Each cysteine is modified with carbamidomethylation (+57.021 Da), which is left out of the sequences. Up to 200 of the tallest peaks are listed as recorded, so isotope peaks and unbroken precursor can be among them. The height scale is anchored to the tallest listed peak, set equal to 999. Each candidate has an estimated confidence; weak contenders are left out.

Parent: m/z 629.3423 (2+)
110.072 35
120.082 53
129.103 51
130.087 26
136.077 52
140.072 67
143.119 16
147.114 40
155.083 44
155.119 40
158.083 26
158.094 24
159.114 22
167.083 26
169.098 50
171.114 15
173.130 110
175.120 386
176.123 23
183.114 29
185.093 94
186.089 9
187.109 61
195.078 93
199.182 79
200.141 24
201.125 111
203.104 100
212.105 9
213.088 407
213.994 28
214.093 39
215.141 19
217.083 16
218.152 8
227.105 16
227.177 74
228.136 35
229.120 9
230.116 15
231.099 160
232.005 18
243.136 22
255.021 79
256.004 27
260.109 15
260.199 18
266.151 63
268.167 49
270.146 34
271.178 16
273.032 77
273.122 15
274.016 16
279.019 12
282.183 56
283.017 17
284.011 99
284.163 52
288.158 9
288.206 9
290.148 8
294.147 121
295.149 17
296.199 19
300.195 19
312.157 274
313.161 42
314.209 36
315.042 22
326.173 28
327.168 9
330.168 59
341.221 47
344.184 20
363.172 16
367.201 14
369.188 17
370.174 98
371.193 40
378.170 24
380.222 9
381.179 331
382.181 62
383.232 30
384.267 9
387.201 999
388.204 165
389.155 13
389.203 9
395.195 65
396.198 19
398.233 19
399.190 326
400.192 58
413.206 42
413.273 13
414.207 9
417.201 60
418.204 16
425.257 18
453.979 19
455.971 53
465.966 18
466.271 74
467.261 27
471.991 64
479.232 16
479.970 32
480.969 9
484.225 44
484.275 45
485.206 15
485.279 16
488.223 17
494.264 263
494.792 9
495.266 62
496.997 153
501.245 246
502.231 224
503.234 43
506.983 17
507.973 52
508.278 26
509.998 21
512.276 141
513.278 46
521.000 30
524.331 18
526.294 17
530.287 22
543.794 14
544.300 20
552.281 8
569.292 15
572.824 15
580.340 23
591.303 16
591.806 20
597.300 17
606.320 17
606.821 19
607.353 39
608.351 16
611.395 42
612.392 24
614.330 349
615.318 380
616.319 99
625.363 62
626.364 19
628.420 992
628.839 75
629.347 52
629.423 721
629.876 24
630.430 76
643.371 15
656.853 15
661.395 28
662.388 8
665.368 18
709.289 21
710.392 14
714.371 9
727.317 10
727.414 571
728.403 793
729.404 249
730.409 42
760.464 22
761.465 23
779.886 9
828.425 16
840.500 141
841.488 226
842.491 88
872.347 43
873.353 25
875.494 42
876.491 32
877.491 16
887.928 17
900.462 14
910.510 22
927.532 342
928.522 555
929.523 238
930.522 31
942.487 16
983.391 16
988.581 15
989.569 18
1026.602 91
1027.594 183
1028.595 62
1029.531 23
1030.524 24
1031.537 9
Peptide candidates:
  ETVSILLN[+0.9840]PDR [0.99]
Modifications: deamidation on N8
Molecular formula: C54H92N14O20
Error: +7.0 ppm
Matched intensity: 49%
Bonds covered: 9 of 10
Taxon: Homo sapiens
Peak identities: y1 at 175.120 | y2 at 290.148 | y3 at 387.201 | y4 at 502.231 | y5 at 615.318 | y6 at 728.403 | y7 at 841.488 | y8 at 928.522 | y9 at 1027.594 | b2 at 231.099 | b3 at 330.168 | b4 at 417.201 | b5 at 530.287 | b6 at 643.371 | y1-NH3 at 158.094 | y2-NH3 at 273.122 | y3-H2O at 369.188 | y3-NH3 at 370.174 | y4-H2O at 484.225 | y4-NH3 at 485.206 | y5-H2O at 597.300 | y6-H2O at 710.392 | y8-H2O at 910.510 | b2-H2O at 213.088 | b3-H2O at 312.157 | b4-H2O at 399.190 | b5-H2O at 512.276 | b6-H2O at 625.363 | a2 at 203.104 | prec 2+ at 629.347 | int VS-CO at 159.114 | int VS-H2O at 169.098 | int TV-CO at 173.130 | int TV-H2O at 183.114 | int VS at 187.109 | int IL-CO at 199.182 | int TV at 201.125 | int IL at 227.177 | int LN[+0.9840] at 229.120 | int TVS-H2O at 270.146 | int VSI-H2O at 282.183 | int TVS at 288.158 | int SIL-H2O at 296.199 | int VSI at 300.195 | int SIL at 314.209 | int LN[+0.9840]P at 326.173 | y1 M+1 at 176.123 | b2-H2O M+1 at 214.093 | b3-H2O M+1 at 313.161 | y3 M+1 at 388.204 | b4-H2O M+1 at 400.192 | b4 M+1 at 418.204 | y4 M+1 at 503.234 | b5-H2O M+1 at 513.278 | y5 M+1 at 616.319 | b6-H2O M+1 at 626.364 | y6 M+1 at 729.404 | y6 M+2 at 730.409 | y7 M+1 at 842.491 | y8 M+1 at 929.523 | y8 M+2 at 930.522 | y9 M+1 at 1028.595

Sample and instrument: Species sampled: Homo sapiens. Cleavage enzyme: trypsin. Peptide fragmentation: HCD.